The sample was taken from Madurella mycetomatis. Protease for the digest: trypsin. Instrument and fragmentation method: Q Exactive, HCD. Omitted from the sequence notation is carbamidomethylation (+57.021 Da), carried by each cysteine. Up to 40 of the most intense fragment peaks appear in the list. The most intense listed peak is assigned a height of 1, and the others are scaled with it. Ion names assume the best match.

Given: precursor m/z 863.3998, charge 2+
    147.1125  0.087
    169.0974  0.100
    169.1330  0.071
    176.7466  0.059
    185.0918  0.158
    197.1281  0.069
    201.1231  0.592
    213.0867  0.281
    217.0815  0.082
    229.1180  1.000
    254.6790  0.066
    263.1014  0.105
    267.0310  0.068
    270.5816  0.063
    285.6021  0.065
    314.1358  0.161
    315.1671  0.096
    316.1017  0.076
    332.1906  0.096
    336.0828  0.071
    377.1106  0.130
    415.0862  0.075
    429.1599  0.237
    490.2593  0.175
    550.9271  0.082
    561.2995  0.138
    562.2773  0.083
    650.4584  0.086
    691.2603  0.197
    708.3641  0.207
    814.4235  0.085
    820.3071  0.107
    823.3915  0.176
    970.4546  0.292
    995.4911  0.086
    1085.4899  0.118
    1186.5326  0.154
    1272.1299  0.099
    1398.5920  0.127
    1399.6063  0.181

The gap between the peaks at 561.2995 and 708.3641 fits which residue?
The gap is 147.0646, which matches phenylalanine (F), residue mass 147.0684.

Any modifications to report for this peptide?
No, there is none to report.

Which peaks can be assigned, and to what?
147.1125 is y1, 332.1906 is y3, 490.2593 is y5, 561.2995 is y6, 708.3641 is y7, 823.3915 is y8, 970.4546 is y9, 1085.4899 is y10, 1186.5326 is y11, 1398.5920 is y13, 229.1180 is b2, 315.1671 is y3-NH3, 201.1231 is a2, 169.1330 is internal VP-CO, 185.0918 is internal PD-CO, 197.1281 is internal VP, 213.0867 is internal PD, 217.0815 is internal DT, 263.1014 is internal DF, 314.1358 is internal PDT, 429.1599 is internal PDTD, 1399.6063 is y13 isotope

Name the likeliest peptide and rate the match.
1) VEVPDTDFDFASANAK (firm)